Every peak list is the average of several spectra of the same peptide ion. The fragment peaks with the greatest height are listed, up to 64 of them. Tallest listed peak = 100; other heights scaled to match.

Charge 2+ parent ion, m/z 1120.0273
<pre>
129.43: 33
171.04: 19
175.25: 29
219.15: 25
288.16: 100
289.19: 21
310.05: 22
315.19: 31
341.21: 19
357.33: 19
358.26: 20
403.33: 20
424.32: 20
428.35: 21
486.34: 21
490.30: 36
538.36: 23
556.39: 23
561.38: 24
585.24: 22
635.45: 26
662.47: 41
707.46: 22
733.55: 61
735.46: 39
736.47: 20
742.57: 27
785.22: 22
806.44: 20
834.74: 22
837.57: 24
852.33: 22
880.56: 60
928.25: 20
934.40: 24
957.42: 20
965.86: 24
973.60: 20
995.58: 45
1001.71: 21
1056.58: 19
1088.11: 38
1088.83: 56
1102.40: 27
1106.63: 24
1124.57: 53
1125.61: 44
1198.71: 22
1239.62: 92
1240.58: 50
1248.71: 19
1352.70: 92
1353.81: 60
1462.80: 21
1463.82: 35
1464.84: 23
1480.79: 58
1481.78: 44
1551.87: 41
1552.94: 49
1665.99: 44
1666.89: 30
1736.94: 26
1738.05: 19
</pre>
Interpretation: GLGSSTANAQLDEDFATASDLR
Probability correct: 99%
Chemical formula: C92H147N27O38 | Bond coverage: 17 of 21 | Order not shown by the fragments: G1-S4, S5-T6
Ion assignments: [(175.25, "y1"), (288.16, "y2"), (403.33, "y3"), (490.30, "y4"), (561.38, "y5"), (662.47, "y6"), (733.55, "y7"), (880.56, "y8"), (995.58, "y9"), (1124.57, "y10"), (1239.62, "y11"), (1352.70, "y12"), (1480.79, "y13"), (1551.87, "y14"), (1665.99, "y15"), (1736.94, "y16"), (315.19, "b4"), (1106.63, "y10-H2O"), (1462.80, "y13-H2O"), (486.34, "b6-NH3"), (556.39, "b7-H2O"), (742.57, "b9-NH3"), (1125.61, "y10 13C"), (1240.58, "y11 13C"), (1353.81, "y12 13C"), (1481.78, "y13 13C"), (1552.94, "y14 13C"), (1666.89, "y15 13C"), (1738.05, "y16 13C")]

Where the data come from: The sample comes from Zea mays. Ion dissociation was performed by HCD. Fragment m/z values are accurate only to about 0.5.